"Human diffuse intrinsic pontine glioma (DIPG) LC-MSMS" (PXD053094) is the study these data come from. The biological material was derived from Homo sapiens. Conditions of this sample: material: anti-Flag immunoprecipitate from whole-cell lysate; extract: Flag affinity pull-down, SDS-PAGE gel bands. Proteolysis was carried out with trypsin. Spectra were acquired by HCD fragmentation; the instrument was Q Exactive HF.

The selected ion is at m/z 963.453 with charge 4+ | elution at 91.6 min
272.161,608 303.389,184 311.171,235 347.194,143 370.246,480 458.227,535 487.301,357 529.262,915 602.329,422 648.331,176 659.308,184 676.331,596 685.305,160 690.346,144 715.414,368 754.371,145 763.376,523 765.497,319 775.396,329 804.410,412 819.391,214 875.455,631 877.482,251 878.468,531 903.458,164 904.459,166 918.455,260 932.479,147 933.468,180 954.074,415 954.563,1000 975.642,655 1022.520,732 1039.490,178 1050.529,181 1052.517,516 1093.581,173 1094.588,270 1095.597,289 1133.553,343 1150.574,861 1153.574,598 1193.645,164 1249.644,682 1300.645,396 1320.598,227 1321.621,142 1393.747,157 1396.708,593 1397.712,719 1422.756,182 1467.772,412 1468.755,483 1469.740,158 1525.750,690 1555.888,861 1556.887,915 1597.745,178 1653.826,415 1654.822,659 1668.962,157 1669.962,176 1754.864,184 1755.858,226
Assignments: 487.301 y5, 602.329 y6, 690.346 b6, 715.414 y7, 754.371 y14-H2O^2+, 763.376 y14^2+, 819.391 b7, 878.468 y8, 918.455 b8, 1052.517 y9, 1153.574 y10, 1300.645 y11, 1320.598 b12, 1321.621 y24-H2O^2+, 1525.750 y14, 1653.826 y15, 1654.822 y15 13C
Leading candidate: IYEGQVEVTGDEYNVESIDGQPGAFTC[Propionamide]YLDAGLAR (confidence 90%)
Modified residues: propionamide on C27
Protein: Large ribosomal subunit protein uL18 (RPL5, P46777)
Protein's organism: Homo sapiens
Order taken from the database: I1-V6, T9-E12, Y13-G20, P22-A24, A31-R35